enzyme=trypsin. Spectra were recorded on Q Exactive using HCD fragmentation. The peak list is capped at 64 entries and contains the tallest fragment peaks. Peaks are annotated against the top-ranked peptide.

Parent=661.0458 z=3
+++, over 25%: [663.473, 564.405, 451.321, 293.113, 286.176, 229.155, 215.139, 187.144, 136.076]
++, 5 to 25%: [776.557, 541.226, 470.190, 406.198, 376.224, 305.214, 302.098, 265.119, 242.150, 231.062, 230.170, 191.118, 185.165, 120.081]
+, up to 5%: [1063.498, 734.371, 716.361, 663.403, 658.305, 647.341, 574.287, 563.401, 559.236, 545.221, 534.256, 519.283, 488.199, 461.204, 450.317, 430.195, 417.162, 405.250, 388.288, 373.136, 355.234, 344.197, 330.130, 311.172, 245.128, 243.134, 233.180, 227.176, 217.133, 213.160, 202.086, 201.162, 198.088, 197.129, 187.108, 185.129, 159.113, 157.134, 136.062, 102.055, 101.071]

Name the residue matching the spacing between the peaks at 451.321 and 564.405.
The spacing of 113.084 matches leucine or isoleucine (L/I), whose residue mass is 113.084.

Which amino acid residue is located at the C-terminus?
Lysine [K].

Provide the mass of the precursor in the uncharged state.
(m/z − 1.00728) × 3 = 1980.116 Da.

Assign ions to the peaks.
Q immonium (101.07), E immonium (102.06), Y immonium (136.08), internal AI-CO (157.13), internal SV-CO (159.11), internal AI (185.13), internal IV-CO (185.17), internal SV (187.11), internal IV (213.16), internal EI-CO (215.14), internal IL (227.18), internal DD (231.06), internal LQ (242.15), internal EI (243.13), a2+ (265.12), b2+ (293.11), internal DDA (302.10), intact tag (305.21), internal VDD (330.13), internal ILQ (355.23), internal DDAA (373.14), b3+ (406.20), internal SVDD (417.16), internal QSVD (430.20), y1+ (451.32), b4+ (519.28), y2+ (564.41), b5+ (647.34), y3+ (663.47), b6-H2O+ (716.36), b6+ (734.37), y4+ (776.56), b9+ (1063.50)

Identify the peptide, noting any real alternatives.
YEILQSVDDAAIVIK[TMTpro]
Probability correct: 99%

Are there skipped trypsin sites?
Zero.

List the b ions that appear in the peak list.
b2, b3, b4, b5, b6 and b9.